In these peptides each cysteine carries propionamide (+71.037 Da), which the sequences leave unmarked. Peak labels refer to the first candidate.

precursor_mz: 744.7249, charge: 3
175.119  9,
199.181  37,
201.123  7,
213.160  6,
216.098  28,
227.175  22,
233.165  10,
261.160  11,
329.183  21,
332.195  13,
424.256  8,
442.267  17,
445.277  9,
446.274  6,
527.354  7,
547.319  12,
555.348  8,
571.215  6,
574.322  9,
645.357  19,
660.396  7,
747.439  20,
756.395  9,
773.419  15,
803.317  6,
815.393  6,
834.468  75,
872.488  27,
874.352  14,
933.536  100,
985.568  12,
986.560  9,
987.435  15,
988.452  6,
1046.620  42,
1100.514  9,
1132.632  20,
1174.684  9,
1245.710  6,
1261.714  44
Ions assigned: [(872.488, "y8"), (1132.632, "y10"), (645.357, "y6"), (773.419, "y7"), (987.435, "b9"), (874.352, "b8"), (332.195, "y3"), (985.568, "y9"), (1100.514, "b10"), (574.322, "y5"), (756.395, "y7-17"), (445.277, "y4"), (1245.710, "y11"), (803.317, "b7"), (571.215, "b5-18")]
Ranked matches: {"ECDGLVDALIFIVQAEIGQK": "99%"}
Chemical formula: C99H162N24O32S | Calculated mass: 2231.1508 Da | Precursor mass error: +0.9 ppm | Bond coverage: 11 of 19 | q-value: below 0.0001 | Taxon: Homo sapiens | Precursor neutral mass: 2231.153 Da | Order not fixed by the main ion series: E1-D7, G18-K20

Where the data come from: The material is from Homo sapiens. The proteins were cleaved with trypsin. Acquisition details: instrument Q Exactive HF, fragmentation HCD.